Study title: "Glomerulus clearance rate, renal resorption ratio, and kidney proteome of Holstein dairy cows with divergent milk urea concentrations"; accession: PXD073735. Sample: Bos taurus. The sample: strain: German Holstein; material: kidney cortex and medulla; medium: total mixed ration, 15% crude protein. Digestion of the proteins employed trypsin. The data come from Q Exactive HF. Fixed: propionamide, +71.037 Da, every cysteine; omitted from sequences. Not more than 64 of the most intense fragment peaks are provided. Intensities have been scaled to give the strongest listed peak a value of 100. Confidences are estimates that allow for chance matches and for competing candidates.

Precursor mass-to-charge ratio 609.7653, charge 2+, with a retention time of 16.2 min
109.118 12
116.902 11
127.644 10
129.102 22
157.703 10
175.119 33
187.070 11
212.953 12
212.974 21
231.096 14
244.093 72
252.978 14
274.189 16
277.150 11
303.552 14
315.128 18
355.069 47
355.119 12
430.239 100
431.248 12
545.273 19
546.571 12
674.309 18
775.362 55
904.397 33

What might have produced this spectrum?
* GDAAETEDPASR (0.99)

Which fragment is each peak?
175.12	y1
187.07	internal DA
231.10	internal ET
244.09	b3
315.13	b4
430.24	y4
545.27	y5
674.31	y6
775.36	y7
904.40	y8

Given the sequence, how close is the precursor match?
Referenced to the computed m/z of 609.7653, the error is 0.0 ppm.

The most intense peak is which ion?
The ion y4 gives the peak at m/z 430.239; it corresponds to the last 4 residues (PASR), charge 1+.

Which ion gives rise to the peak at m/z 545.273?
The peak at m/z 545.273 is assigned to y5, which represents the last 5 residues (DPASR), charge 1+.

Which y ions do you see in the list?
y1, y4, y5, y6, y7 and y8.